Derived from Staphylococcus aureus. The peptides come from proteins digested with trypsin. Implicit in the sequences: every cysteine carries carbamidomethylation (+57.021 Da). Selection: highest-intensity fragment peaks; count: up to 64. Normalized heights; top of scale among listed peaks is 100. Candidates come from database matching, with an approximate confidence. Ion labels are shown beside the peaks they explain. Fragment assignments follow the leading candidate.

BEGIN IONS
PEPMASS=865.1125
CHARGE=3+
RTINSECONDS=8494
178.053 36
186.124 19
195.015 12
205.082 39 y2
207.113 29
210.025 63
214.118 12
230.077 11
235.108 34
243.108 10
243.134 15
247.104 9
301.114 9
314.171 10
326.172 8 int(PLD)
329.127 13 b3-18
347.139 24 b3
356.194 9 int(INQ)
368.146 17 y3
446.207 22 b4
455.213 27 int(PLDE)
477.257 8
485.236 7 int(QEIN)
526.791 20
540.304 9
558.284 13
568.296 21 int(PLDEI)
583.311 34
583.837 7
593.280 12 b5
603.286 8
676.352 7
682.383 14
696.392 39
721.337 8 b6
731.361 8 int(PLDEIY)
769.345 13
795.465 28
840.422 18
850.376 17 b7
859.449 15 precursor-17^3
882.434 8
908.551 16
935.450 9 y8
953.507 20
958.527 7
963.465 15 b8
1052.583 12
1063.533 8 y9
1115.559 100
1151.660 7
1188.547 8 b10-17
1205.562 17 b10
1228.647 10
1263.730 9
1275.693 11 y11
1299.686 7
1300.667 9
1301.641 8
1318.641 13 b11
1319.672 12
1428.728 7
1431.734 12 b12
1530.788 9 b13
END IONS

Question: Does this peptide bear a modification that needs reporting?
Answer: No reportable modification.

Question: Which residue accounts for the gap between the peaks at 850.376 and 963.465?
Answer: The gap comes to 113.089. The residue that fits is leucine or isoleucine (L/I), residue mass 113.084.

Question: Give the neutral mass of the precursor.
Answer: That works out to 2592.316 Da: (m/z − 1.00728) × 3.

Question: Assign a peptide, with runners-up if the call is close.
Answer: MSQVFQEINQIIVKPLDEIYAD (confidence 0.99)

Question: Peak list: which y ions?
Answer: y2, y3, y8, y9 and y11.